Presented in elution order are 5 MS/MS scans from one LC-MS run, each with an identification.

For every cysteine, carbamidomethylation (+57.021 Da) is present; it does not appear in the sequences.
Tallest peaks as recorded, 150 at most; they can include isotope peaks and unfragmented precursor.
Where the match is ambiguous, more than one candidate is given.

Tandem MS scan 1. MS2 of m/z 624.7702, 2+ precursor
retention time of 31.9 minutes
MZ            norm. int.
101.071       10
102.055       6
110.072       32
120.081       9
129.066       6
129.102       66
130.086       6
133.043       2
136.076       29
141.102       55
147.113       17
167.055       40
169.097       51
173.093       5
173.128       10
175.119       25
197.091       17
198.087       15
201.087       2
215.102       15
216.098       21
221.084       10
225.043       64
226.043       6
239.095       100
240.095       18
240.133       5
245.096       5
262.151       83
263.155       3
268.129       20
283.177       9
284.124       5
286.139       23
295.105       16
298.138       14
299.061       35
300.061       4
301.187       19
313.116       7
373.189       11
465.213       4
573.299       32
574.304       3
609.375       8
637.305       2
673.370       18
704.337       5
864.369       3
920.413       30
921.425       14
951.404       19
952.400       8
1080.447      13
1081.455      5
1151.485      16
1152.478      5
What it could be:
1. PAESCMPVDSR	0.99
Modified residues: only the fixed ones | Calculated mass: 1247.5275 Da | Precursor error: -1.3 ppm | Share of listed intensity explained: 32% | Precursor neutral mass: 1247.526 Da | Order taken from the database: P7-D9
Annotation: imm E 102.055, imm C(cam) 133.043, a2 141.102, b2 169.097, y1 175.119, y2 262.151, y2 M+1 263.155, b3 298.138, y5 573.299, y5 M+1 574.304, y6 704.337, y7 864.369, y8 951.404, y8 M+1 952.400, y9 1080.447, y9 M+1 1081.455, y10 1151.485

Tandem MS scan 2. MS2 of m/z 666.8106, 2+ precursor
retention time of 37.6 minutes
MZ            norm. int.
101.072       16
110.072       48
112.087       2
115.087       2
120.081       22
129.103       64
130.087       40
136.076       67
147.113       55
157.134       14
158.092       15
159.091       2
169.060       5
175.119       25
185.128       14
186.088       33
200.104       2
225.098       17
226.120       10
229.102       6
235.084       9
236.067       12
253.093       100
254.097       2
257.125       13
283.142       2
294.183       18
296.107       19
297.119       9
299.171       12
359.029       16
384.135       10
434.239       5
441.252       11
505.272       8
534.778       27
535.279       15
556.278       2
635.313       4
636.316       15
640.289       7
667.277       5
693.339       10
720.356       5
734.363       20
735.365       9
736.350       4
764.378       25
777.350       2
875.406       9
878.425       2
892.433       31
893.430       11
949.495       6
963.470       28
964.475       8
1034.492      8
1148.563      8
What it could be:
1. DHMKQHDFFK	0.99
Modified residues: none | Calculated mass: 1331.6081 Da | Precursor error: -1.1 ppm | Share of listed intensity explained: 45% | Protein match: Green fluorescent protein (GFP, P42212) | Precursor neutral mass: 1331.607 Da | Order taken from the database: D1-H2, K4-Q5
Annotation: imm Q 101.072, imm H 110.072, imm F 120.081, y1-H2O 129.103, y1-NH3 130.087, y1 147.113, a2 225.098, b2-H2O 235.084, b2 253.093, b2 M+1 254.097, y2 294.183, b3 384.135, y3 441.252, y4 556.278, b5 640.289, y5 693.339, b6 777.350, y7 949.495

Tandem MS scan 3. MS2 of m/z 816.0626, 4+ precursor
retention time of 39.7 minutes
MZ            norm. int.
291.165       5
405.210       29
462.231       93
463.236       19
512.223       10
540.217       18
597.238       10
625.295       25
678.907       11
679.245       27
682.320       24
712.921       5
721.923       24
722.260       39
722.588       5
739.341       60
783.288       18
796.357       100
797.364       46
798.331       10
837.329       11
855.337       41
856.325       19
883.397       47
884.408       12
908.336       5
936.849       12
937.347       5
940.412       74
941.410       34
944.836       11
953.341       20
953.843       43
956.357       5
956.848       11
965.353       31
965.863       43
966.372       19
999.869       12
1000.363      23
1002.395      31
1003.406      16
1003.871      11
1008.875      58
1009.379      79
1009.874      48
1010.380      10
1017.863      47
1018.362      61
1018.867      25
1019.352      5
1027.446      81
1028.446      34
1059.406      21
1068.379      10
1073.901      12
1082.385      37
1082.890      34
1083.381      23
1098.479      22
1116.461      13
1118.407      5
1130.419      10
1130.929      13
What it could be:
1. GGSGGSHGGGSGFGGESGGSYGGGEEASGSGGGYGGGSGK, carrying a calcium ion in place of two protons (+37.947 Da) at an undetermined site	0.90
Protein match: Keratin, type I cytoskeletal 9 (KRT9, P35527) | Precursor neutral mass: 3260.221 Da
Annotation: y3 291.165, y5 405.210, y6 462.231, y6 M+1 463.236, a7 512.223, b7 540.217, b8 597.238, y7 625.295, y8 682.320, y9 739.341, y19++ 783.288, y10 796.357, y10 M+1 797.364, b12-H2O 837.329, b12 855.337, y20-NH3++ 856.325, y11 883.397, y11 M+1 884.408, y21++ 908.336, y22++ 936.849, y22++ M+1 937.347, y12 940.412, y12 M+1 941.410, y23-H2O++ 956.357, y23-NH3++ 956.848, y23++ 965.353, y23++ M+1 965.863, y23++ M+2 966.372, y24-H2O++ 999.869, y24-NH3++ 1000.363, b13 1002.395, b13 M+1 1003.406, y24++ 1008.875, y24++ M+1 1009.379, y24++ M+2 1009.874, y24++ M+3 1010.380, b25++ 1017.863, b25++ M+1 1018.362, b25++ M+2 1018.867, y13 1027.446, y13 M+1 1028.446, b14 1059.406, b26++ 1082.385, b26++ M+1 1082.890, y14 1098.479, b15 1116.461, y27++ 1130.419, y27++ M+1 1130.929

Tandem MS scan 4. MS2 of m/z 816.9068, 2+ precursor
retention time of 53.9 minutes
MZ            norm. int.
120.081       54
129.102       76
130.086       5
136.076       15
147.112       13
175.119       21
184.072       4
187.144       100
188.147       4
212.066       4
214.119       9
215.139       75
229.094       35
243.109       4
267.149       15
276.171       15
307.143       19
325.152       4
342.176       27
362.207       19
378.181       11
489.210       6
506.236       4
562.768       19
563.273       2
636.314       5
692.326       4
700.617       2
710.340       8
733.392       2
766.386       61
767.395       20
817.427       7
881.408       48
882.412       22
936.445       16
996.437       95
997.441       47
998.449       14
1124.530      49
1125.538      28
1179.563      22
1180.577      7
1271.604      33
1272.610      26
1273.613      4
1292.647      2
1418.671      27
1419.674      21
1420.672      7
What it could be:
1. TIFFKDDGNYK(+27.99)TR	0.85
Modified residues: formylation on K11 | Calculated mass: 1631.7944 Da | Precursor error: +2.9 ppm | Share of listed intensity explained: 73% | Protein match: Green fluorescent protein (GFP, P42212) | Precursor neutral mass: 1631.799 Da | Order taken from the database: T1-I2, G8-K11
Annotation: imm F 120.081, imm Y 136.076, y1 175.119, a2 187.144, a2 M+1 188.147, b2 215.139, y2 276.171, b3 362.207, y9++ 562.768, y9++ M+1 563.273, y5-NH3 692.326, y6 766.386, y6 M+1 767.395, y7 881.408, y7 M+1 882.412, y8 996.437, y8 M+1 997.441, y8 M+2 998.449, y9 1124.530, y9 M+1 1125.538, y10 1271.604, y10 M+1 1272.610, y10 M+2 1273.613, y11 1418.671, y11 M+1 1419.674, y11 M+2 1420.672

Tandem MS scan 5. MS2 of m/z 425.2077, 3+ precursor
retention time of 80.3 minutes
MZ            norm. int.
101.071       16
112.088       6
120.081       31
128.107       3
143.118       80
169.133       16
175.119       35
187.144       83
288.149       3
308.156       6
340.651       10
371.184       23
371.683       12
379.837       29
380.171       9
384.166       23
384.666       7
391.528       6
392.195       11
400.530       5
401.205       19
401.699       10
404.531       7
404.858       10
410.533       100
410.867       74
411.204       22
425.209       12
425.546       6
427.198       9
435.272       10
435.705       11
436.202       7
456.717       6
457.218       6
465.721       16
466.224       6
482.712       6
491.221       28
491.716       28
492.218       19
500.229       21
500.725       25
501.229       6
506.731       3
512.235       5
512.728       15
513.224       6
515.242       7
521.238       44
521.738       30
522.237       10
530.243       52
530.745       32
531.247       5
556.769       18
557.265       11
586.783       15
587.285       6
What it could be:
1. TLEELQSLFR with a calcium ion in place of two protons (+37.947 Da); the site is not settled	0.90
Precursor neutral mass: 1272.601 Da
Annotation: imm Q 101.071, imm R-NH3 112.088, imm F 120.081, y1 175.119, a2 187.144, y9+++ 391.528, prec+++ 425.209, prec+++ M+1 425.546, y3 435.272, y7-H2O++ 456.717, y7-H2O++ M+1 457.218, y7++ 465.721, y7++ M+1 466.224, y8-H2O++ 521.238, y8-H2O++ M+1 521.738, y8-H2O++ M+2 522.237, y8++ 530.243, y8++ M+1 530.745, y8++ M+2 531.247, y9++ 586.783, y9++ M+1 587.285

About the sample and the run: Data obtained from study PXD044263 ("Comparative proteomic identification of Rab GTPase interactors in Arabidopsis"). The sample comes from Arabidopsis thaliana. Peptides were generated by digestion with trypsin. Run on Q Exactive.